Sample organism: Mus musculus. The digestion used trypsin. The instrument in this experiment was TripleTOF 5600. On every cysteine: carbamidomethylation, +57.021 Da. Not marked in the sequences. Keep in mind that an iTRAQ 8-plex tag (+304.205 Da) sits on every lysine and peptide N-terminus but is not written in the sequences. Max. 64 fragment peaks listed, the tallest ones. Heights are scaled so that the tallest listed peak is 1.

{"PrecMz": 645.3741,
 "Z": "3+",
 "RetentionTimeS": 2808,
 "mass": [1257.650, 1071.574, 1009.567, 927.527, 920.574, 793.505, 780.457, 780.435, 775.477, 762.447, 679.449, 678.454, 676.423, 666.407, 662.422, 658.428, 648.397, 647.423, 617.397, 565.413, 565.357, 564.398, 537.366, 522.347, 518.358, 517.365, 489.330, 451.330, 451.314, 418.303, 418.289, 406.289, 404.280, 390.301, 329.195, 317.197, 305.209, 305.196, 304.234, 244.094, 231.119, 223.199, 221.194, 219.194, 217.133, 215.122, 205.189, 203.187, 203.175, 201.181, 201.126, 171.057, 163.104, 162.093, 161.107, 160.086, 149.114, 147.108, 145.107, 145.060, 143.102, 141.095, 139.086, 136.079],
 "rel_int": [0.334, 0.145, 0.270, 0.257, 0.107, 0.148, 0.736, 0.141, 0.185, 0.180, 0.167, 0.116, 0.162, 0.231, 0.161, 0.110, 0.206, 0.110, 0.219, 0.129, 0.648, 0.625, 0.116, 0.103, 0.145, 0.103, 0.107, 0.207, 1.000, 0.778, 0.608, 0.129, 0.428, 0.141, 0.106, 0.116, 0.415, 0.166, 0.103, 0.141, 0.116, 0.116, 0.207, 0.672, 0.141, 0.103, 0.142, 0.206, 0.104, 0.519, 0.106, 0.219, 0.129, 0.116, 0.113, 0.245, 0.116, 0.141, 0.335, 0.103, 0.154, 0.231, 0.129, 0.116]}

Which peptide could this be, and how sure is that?
LFTNFSGADLLK
Confidence in the match: almost certain

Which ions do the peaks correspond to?
- y1, 451.314
- y2, 564.398
- y6, 920.574
- b1, 418.303
- b2, 565.357
- b3, 666.407
- b4, 780.457
- b5, 927.527
- b7, 1071.574
- b9, 1257.650
- y4-NH3, 775.477
- b3-H2O, 648.397
- b4-H2O, 762.447
- a1, 390.301
- a2, 537.366
- internal GAD, 244.094

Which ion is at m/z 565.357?
The identity of the m/z 565.357 peak is b2: the first 2 residues (LF), charge 1+.

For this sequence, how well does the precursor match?
m/z calculated: 645.3784. Resulting error: -6.7 ppm.

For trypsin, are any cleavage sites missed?
None.

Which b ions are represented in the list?
b1, b2, b3, b4, b5, b7 and b9.